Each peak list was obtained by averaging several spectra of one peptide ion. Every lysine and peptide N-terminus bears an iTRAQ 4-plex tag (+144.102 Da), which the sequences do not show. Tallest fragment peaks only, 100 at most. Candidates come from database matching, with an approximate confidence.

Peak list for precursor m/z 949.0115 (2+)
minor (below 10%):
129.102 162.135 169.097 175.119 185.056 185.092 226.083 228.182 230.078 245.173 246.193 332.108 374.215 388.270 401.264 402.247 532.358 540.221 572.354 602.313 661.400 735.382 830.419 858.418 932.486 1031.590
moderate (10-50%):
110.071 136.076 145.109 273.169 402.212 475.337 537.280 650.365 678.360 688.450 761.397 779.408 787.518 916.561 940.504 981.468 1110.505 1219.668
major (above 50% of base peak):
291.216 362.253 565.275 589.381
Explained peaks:
291.216	y1
362.253	y2
475.337	y3
589.381	y4
688.450	y5
787.518	y6
916.561	y7
1031.590	y8
1219.668	y10
273.169	b1
402.212	b2
565.275	b3
678.360	b4
779.408	b5
981.468	b7
1110.505	b8
572.354	y4-17
761.397	b5-18
245.173	a1
374.215	a2
537.280	a3
650.365	a4
940.504	precursor-17^2+
332.108	int(SDE)
136.076	immonium Y
145.109	whole tag
Best match: QEYLTSDEVVNIAK
Conf.: confident, 99%
Formula: C78[13C]6H137N19[15N]2O28
Monoisotopic mass: 1896.0084 Da
Share of listed intensity explained: 87%
Stretches of unproven order: none

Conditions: The sample is from Plasmodium falciparum. MS2 fragmentation method: HCD.